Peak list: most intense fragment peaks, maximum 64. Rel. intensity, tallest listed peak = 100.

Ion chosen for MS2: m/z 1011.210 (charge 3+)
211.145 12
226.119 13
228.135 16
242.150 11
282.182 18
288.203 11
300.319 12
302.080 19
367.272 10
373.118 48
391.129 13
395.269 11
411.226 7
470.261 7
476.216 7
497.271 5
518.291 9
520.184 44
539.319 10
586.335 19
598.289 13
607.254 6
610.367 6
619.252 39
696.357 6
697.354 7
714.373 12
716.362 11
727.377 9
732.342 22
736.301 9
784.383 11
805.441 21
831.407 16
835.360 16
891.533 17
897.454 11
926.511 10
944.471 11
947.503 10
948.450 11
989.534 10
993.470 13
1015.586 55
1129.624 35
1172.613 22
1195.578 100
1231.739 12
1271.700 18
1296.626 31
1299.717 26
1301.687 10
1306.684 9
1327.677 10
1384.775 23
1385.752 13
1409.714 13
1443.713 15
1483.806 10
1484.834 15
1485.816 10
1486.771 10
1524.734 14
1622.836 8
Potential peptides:
1) APLIPTLNAIVQYLDLTPNQEYLFER: 90%
Formula: C141H219N33O41 | Calculated monoisotopic mass: 3030.6066 Da | Intensity explained: 26% | Source protein: Transmembrane protein 209 (Tmem209, Q8BRG8) | Position in protein: 388-413 | Observed mass: 3030.608 Da
Fragment assignments:
mz,ion
226.119,y3++
282.182,b3+
367.272,a4+
395.269,b4+
497.271,int(PTLNA)
598.289,y9++
696.357,y11-H2O++
727.377,y5+
891.533,b9+
1195.578,y9+
1231.739,b12+
1296.626,y10+
1409.714,y11+
1524.734,y12+

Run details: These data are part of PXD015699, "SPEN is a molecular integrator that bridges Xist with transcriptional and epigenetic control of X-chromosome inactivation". The biological material was derived from Mus musculus. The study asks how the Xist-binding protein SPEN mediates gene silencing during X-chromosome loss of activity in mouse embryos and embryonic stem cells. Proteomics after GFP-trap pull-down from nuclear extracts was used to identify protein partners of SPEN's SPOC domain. Conditions of this sample: material: nuclear extract; extract: GFP-trap immunoprecipitate. The digestion used trypsin. The instrument was Q Exactive HF-X, and the fragmentation method was HCD.